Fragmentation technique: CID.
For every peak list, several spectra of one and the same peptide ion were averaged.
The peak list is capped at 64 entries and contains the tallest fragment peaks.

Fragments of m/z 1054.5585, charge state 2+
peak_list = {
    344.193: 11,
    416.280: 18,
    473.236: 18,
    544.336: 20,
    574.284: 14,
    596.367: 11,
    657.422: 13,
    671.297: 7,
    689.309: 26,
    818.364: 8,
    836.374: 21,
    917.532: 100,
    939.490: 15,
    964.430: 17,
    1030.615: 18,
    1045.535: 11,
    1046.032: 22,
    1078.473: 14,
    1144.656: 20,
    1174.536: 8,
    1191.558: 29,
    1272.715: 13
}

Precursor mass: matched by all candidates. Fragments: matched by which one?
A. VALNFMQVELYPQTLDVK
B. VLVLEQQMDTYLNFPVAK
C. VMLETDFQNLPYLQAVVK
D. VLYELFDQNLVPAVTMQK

Option C.

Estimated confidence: 99%
Assigned peaks: y8 at 917.532; b10 at 1191.558; b6 at 689.309; precursor-NH3 2+ at 1046.032; b7 at 836.374; y5 at 544.336; y10 at 1144.656; y4 at 416.280; y9 at 1030.615; b4 at 473.236; b8 at 964.430; y16 2+ at 939.490; b9 at 1078.473; b5 at 574.284; y11 at 1272.715; y6 at 657.422; b3 at 344.193; precursor-H2O 2+ at 1045.535; b7-H2O at 818.364; b10-NH3 at 1174.536; b6-H2O at 671.297